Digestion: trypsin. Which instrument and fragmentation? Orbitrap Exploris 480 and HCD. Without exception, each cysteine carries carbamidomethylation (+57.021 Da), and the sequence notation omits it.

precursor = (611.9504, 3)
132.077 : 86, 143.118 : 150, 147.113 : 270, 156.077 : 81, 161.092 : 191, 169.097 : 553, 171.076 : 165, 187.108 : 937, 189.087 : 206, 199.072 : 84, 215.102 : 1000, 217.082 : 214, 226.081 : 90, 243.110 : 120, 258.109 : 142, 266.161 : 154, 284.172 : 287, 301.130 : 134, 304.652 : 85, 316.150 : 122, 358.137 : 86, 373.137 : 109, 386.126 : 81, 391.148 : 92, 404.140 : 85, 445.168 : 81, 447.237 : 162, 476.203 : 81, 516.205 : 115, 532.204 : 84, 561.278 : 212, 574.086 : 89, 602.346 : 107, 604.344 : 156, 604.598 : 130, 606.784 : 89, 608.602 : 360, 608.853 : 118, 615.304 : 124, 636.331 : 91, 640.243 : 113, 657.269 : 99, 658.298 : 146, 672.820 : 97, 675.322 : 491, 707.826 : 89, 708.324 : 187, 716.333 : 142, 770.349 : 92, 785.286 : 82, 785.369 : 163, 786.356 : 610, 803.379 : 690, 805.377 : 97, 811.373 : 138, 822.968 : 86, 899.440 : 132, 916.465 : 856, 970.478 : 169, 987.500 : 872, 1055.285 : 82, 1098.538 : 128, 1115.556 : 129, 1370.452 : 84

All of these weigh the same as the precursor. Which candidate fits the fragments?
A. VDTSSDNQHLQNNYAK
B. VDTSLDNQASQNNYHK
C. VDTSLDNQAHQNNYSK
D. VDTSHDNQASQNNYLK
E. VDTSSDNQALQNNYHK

E, i.e. VDTSSDNQALQNNYHK. Matched fragment ions of the b and y series: 8 for A, 9 for B, 4 for C, 4 for D and 14 for E.

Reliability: 0.99
Marked peaks: 147.113 is y(1); 284.172 is y(2); 447.237 is y(3); 561.278 is y(4); 675.322 is y(5); 803.379 is y(6); 916.465 is y(7); 987.500 is y(8); 1115.556 is y(9); 615.304 is y(10)^2+; 672.820 is y(11)^2+; 716.333 is y(12)^2+; 215.102 is b(2); 316.150 is b(3); 266.161 is y(2)-H2O; 658.298 is y(5)-NH3; 786.356 is y(6)-NH3; 899.440 is y(7)-NH3; 970.478 is y(8)-NH3; 1098.538 is y(9)-NH3; 707.826 is y(12)-NH3^2+; 187.108 is a(2); 161.092 is internal TS-CO; 171.076 is internal TS-H2O; 189.087 is internal TS; 199.072 is internal DT-H2O; 217.082 is internal DT; 243.110 is internal NQ; 301.130 is internal YH; 358.137 is internal DNQ; 391.148 is internal DTSS; 404.140 is internal SSDN; 445.168 is internal SDNQ